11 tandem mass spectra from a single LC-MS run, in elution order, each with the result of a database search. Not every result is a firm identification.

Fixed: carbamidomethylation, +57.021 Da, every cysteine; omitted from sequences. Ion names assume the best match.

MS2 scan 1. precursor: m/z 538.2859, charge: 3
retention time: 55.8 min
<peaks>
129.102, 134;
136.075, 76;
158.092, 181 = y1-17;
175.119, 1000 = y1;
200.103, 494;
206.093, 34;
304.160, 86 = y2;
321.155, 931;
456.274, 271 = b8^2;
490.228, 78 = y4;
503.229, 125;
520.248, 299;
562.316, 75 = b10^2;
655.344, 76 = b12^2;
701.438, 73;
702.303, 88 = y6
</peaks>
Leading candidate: GRIVLTRDPDGEER [0.90]
Mods: none
Theoretical neutral mass: 1611.8329 Da

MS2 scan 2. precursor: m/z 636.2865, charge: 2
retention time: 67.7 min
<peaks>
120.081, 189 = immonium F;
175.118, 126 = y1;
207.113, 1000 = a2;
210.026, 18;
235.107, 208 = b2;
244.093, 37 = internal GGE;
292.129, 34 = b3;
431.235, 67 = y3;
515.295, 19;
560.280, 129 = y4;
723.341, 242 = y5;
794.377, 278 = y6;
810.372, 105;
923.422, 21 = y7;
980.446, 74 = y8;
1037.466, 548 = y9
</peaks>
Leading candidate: SFGGEAYEQQR [0.99]
Mods: none
Theoretical neutral mass: 1270.5578 Da

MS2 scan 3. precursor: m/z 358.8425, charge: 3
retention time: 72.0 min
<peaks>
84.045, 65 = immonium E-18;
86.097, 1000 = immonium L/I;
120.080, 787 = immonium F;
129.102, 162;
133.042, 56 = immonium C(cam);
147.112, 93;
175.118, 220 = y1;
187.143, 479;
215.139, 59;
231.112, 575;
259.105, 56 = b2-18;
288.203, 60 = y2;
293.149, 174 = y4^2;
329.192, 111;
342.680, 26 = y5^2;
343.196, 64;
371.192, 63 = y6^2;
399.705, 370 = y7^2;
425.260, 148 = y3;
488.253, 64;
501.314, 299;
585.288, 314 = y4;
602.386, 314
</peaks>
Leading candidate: EFGGVCHLR [0.99]
Mods: only the fixed ones
Theoretical neutral mass: 1073.5076 Da

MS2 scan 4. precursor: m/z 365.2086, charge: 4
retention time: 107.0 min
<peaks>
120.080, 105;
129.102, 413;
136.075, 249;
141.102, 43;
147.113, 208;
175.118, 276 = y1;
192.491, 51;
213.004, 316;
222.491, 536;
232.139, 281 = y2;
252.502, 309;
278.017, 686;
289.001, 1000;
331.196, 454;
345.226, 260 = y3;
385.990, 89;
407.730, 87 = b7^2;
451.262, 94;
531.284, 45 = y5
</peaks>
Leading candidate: KLKMESPIGELGR [0.45]; alternatively KLKMESPLGELGR [0.45]
Mass alone cannot separate the I and L versions.

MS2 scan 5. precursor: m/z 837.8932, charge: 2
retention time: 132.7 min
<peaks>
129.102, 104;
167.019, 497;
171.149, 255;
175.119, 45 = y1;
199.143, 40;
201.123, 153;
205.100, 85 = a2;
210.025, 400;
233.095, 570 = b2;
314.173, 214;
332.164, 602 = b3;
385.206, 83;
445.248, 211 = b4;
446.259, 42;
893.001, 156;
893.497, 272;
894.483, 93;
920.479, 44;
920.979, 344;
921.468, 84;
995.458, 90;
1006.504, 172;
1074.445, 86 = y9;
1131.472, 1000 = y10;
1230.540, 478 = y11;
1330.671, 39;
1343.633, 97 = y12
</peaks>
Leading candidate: TMVLVGSSTTCTFDR [0.90]
Mods: only the fixed ones
Theoretical neutral mass: 1673.7753 Da

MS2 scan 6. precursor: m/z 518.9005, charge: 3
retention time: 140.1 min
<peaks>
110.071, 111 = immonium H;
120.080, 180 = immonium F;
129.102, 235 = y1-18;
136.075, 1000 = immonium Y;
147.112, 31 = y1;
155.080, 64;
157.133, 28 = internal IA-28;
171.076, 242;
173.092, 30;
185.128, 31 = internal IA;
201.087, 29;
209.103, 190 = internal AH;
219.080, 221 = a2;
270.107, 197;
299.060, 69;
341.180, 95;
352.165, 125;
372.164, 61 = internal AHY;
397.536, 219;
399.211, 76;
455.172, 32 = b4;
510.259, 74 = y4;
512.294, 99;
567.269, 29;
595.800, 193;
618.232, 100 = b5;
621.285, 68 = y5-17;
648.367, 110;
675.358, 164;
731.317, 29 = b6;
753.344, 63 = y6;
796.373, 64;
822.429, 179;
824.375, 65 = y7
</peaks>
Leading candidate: DMAHYIADQSFEK [0.99]
Mods: none
Theoretical neutral mass: 1553.6820 Da

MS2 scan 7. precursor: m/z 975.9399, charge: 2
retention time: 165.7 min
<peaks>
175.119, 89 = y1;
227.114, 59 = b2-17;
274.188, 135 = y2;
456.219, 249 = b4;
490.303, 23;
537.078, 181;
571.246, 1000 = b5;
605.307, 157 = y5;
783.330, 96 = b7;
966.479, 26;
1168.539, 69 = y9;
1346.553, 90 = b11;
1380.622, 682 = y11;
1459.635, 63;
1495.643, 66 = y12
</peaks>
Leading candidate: SRPDDPDVWYDMAEVR [0.90]
Mods: none
Theoretical neutral mass: 1949.8578 Da

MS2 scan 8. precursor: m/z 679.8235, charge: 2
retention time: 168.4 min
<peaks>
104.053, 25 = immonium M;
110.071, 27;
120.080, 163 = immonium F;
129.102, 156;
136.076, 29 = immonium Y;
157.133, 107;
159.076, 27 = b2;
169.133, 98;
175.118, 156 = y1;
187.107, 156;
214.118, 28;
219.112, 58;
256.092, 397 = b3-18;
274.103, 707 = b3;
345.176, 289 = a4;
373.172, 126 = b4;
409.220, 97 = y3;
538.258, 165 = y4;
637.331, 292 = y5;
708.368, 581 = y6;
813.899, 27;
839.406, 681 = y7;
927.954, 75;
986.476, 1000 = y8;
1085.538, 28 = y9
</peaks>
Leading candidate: ASDVFMAVEAYR [0.99]
Mods: none
Theoretical neutral mass: 1357.6336 Da

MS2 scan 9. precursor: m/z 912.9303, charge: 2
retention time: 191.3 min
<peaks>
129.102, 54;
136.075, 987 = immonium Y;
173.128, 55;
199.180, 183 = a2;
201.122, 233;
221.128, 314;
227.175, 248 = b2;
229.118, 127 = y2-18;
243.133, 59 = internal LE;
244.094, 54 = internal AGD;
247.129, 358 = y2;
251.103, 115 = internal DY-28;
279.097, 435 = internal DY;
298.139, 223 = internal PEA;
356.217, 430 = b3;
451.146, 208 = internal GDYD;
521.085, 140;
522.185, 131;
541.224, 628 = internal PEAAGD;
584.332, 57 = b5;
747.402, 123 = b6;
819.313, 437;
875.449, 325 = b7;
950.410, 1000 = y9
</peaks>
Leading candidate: LLEVEYQPEAAGDYDL [0.90]
Mods: none
Theoretical neutral mass: 1823.8465 Da

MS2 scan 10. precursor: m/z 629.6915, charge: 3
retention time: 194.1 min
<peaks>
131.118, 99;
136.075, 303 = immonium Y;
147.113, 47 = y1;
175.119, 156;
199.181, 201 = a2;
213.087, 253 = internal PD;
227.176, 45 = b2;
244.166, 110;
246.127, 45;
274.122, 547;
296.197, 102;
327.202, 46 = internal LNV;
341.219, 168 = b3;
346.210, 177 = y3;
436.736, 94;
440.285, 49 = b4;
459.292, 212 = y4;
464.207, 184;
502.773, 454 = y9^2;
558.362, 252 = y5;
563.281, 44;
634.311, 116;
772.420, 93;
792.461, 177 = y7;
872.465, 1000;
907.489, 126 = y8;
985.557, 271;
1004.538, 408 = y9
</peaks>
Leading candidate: LLNVLSGVSPDYAVIAQK [0.99]
Mods: none
Theoretical neutral mass: 1886.0513 Da

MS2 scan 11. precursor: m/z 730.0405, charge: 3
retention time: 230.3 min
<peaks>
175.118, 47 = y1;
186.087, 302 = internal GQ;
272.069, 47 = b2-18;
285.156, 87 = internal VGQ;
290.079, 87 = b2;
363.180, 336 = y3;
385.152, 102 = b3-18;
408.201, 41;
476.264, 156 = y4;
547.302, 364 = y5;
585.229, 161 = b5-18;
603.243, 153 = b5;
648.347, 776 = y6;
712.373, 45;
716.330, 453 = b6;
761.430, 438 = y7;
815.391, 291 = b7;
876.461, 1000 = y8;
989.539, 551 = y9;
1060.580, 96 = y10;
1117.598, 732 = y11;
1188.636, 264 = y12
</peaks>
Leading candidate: ECIEALVGQAGALDITAIGMR [0.99]
Mods: only the fixed ones
Theoretical neutral mass: 2187.1028 Da

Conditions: This one is from Pseudomonas putida KT2440. Sample details: strain: PaW85 (KT2440 isogenic); material: whole cells; genotype: wild type; medium: M9 glucose + casamino acids; time: mid-log phase. Enzyme: trypsin. Acquired on LTQ Orbitrap XL.